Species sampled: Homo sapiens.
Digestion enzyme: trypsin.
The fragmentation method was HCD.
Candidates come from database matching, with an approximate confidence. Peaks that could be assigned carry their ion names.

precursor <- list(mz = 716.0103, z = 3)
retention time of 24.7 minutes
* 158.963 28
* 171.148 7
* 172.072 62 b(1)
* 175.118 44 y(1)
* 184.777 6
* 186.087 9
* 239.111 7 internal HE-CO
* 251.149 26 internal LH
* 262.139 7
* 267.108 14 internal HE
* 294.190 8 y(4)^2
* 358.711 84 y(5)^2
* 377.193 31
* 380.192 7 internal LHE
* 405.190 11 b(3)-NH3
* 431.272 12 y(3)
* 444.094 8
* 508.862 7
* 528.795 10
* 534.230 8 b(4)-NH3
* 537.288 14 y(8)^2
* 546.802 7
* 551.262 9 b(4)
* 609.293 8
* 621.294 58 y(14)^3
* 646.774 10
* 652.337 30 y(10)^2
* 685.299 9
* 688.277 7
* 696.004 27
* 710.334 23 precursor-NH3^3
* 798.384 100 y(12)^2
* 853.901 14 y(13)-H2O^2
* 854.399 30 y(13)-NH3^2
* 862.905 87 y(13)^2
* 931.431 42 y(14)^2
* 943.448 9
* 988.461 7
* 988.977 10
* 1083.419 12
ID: (+43.01)-QLHEYETELEDERKQR [99%]
Molecular formula: C89H140N28O34
Calculated monoisotopic mass: 2145.0087 Da
Precursor mass error: +0.2 ppm
Share of listed intensity explained: 76%
Source protein: Myosin-11 (MYH11, P35749)
Residues: 1597-1612
Species: Homo sapiens
Neutral mass: 2145.009 Da